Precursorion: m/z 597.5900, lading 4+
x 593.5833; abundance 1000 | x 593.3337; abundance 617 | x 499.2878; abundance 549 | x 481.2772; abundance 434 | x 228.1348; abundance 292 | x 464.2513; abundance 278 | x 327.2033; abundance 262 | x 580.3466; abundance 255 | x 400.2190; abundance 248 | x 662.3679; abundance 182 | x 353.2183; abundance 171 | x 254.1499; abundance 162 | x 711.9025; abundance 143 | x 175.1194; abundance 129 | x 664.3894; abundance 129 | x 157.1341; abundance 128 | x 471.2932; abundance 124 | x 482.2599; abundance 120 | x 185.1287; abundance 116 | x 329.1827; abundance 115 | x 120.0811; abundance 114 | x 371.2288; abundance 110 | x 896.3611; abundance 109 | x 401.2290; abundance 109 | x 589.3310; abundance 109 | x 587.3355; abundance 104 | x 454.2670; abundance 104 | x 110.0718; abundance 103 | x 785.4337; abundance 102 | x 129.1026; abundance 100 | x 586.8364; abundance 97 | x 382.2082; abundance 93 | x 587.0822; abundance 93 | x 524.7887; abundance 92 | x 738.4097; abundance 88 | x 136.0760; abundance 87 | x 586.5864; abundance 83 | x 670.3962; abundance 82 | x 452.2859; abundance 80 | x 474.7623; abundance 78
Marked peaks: 110.0718 immonium H; 120.0811 immonium F; 175.1194 y1+; 401.2290 b7-NH3++; 474.7623 b8-NH3++; 499.2878 b13+++; 524.7887 y9++; 589.3310 b15+++; 593.3337 parent-NH3++++; 593.5833 parent-NH3++++ isotope; 662.3679 y11++; 664.3894 b6-NH3+; 670.3962 b11++; 711.9025 y12++; 738.4097 b19+++; 785.4337 y13++
Possible peptides:
1. [+42.0106]-AARRALHFVFKVGNRFQTAR | very likely
Modified residues: acetylation on the N-terminus
Monoisotopic mass: 2386.3247 Da
Precursor mass error: +2.6 ppm
Bonds covered: 7 of 19
Taxon: Homo sapiens
Neutral mass: 2386.331 Da
Residues the ladder does not order: A1-H7, F10-K11, V12-G13, N14-R15, F16-A19

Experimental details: Taxon: Homo sapiens. The digesting enzyme was trypsin. Note that fragmentation was by HCD.